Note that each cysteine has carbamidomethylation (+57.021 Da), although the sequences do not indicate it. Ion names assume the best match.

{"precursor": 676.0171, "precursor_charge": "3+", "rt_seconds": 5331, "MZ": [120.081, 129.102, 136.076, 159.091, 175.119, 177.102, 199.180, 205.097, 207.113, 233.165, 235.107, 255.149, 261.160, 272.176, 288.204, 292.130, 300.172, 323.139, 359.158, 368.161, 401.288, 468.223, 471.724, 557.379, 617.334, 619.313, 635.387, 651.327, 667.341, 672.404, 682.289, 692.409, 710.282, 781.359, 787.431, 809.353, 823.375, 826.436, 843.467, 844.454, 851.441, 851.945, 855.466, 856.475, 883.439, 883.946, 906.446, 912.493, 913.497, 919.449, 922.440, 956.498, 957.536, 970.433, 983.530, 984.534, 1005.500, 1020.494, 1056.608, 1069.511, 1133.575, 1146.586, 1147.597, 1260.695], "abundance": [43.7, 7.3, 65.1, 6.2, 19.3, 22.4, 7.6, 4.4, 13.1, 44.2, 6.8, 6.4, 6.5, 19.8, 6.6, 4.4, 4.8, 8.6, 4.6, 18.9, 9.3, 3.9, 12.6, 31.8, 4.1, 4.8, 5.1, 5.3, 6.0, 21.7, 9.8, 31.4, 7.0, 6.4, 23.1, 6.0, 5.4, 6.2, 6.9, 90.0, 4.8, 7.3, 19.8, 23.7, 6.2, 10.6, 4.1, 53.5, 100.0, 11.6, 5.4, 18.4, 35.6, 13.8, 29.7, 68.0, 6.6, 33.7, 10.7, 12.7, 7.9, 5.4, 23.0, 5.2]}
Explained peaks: {"y1 +R": 175.12, "y2 +L": 288.20, "y3 +L": 401.29, "y5 +GV": 557.38, "y6 +D": 672.40, "y7 +N[Deamidated]": 787.43, "y8 +G": 844.45, "y9 +L": 957.54, "y10 +V": 1056.61, "y12 +GF": 1260.70, "y16++": 883.44, "b2 +FI": 261.16, "b5 +DDK": 619.31, "b8 +M[Oxidation]GF": 970.43, "b9 +V": 1069.51, "y8-H2O": 826.44, "y16-CH4SO++": 851.44, "b9-CH4SO": 1005.50, "a2": 233.17, "DDK internal": 359.16, "F immonium": 120.08, "y16-CH4SO++ M+1": 851.95, "y16++ M+1": 883.95}
Suggested sequence: FIDDKM[Oxidation]GFVLGN[Deamidated]DGVLLR
Conf.: secure
Alternatives: none close
Modified residues: oxidation on M6 and deamidation on N12; Calculated monoisotopic mass: 2025.0241 Da; Mass error: +2.6 ppm; Backbone bonds with an ion: 12 of 17; Protein match: Photosynthesis system II assembly factor Ycf48/Hcf136-like domain-containing protein (KIW84_074030, A0A9D4ZY36)

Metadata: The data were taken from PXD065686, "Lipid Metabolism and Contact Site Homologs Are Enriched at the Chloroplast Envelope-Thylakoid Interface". Species: Lathyrus oleraceus. Conditions of this sample: material: chloroplast membrane fraction; extract: sucrose gradient membrane fraction, in-gel tryptic digest. Peptides were produced with trypsin as the protease. Spectra were acquired on Orbitrap Eclipse.